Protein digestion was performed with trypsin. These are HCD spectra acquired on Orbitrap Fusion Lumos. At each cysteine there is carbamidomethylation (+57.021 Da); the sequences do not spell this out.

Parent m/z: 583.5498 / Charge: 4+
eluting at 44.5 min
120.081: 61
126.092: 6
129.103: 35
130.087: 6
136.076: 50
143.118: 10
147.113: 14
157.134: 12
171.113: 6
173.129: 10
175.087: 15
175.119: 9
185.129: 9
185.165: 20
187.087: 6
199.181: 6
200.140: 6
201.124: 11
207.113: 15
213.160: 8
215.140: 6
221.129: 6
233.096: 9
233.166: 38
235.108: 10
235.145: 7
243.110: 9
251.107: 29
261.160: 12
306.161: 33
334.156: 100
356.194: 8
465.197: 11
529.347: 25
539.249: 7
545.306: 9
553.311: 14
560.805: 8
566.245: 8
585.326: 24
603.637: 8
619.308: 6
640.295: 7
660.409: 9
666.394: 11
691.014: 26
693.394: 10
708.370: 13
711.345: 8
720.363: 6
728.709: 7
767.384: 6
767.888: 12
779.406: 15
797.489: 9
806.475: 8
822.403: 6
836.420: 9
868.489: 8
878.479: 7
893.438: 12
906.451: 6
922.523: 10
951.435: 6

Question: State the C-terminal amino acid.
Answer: The residue is lysine (K).

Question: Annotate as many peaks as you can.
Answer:
| m/z | ion |
|---|---|
| 120.081 | immonium F |
| 136.076 | immonium Y |
| 233.166 | a2 |
| 129.103 | y1-H2O |
| 691.014 | y19+++ |
| 779.406 | b6-H2O |
| 147.113 | y1 |
| 893.438 | y9 |
| 261.160 | b2 |
| 767.888 | y15++ |
| 836.420 | y16++ |
| 603.637 | y17+++ |
| 711.345 | y14++ |
| 560.805 | y11++ |
| 728.709 | y20+++ |
| 822.403 | y8 |
| 130.087 | y1-NH3 |

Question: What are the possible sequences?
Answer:
  FLYVHHLGEDVKAGDAVAFDK | 99%

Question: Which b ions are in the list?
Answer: b2.

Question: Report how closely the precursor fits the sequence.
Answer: Since the calculated m/z is 583.5497, the error works out to +0.2 ppm.